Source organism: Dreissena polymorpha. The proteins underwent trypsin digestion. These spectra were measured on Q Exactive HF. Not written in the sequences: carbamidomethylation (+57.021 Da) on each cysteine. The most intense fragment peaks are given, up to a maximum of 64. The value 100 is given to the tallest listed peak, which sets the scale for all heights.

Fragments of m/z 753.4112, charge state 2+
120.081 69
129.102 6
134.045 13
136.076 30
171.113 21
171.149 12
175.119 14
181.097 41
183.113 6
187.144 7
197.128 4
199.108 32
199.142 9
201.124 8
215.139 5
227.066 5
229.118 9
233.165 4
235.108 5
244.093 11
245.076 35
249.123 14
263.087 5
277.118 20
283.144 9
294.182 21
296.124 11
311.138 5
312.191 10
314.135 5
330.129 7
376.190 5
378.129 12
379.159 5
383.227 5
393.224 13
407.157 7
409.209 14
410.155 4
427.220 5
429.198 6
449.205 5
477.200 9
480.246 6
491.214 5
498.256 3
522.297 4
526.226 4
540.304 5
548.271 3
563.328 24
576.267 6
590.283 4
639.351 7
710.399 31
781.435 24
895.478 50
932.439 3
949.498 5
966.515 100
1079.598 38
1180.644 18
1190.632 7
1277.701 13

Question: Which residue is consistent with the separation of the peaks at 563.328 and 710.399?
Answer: The peaks are 147.071 apart, matching phenylalanine (F) with residue mass 147.068.

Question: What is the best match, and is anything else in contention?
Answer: {"LDPTIANAFGIAFR": 0.99}

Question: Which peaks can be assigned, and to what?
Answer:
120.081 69 immonium F
129.102 6 ?
134.045 13 ?
136.076 30 ?
171.113 21 internal GI
171.149 12 ?
175.119 14 y1
181.097 41 internal PT-H2O
183.113 6 ?
187.144 7 internal TI-CO
197.128 4 internal TI-H2O
199.108 32 internal PT
199.142 9 ?
201.124 8 a2
215.139 5 internal TI
227.066 5 ?
229.118 9 b2
233.165 4 ?
235.108 5 ?
244.093 11 ?
245.076 35 ?
249.123 14 ?
263.087 5 ?
277.118 20 ?
283.144 9 ?
294.182 21 internal PTI-H2O
296.124 11 internal DPT-H2O
311.138 5 ?
312.191 10 internal PTI
314.135 5 internal DPT
330.129 7 ?
376.190 5 ?
378.129 12 ?
379.159 5 ?
383.227 5 internal PTIA
393.224 13 y3
407.157 7 ?
409.209 14 b4-H2O
410.155 4 ?
427.220 5 b4
429.198 6 ?
449.205 5 ?
477.200 9 ?
480.246 6 ?
491.214 5 ?
498.256 3 ?
522.297 4 b5-H2O
526.226 4 ?
540.304 5 b5
548.271 3 ?
563.328 24 y5
576.267 6 ?
590.283 4 ?
639.351 7 y12(2+)
710.399 31 y6
781.435 24 y7
895.478 50 y8
932.439 3 ?
949.498 5 ?
966.515 100 y9
1079.598 38 y10
1180.644 18 y11
1190.632 7 ?
1277.701 13 y12

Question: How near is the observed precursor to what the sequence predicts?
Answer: With a calculated m/z of 753.4092, the error comes to +2.7 ppm.

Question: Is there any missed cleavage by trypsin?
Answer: None present.

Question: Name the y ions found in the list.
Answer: y1, y3, y5, y6, y7, y8, y9, y10, y11 and y12.

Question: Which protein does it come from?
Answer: Peroxidase (DPMN_172076, A0A9D4E0B5), residues 127 to 140.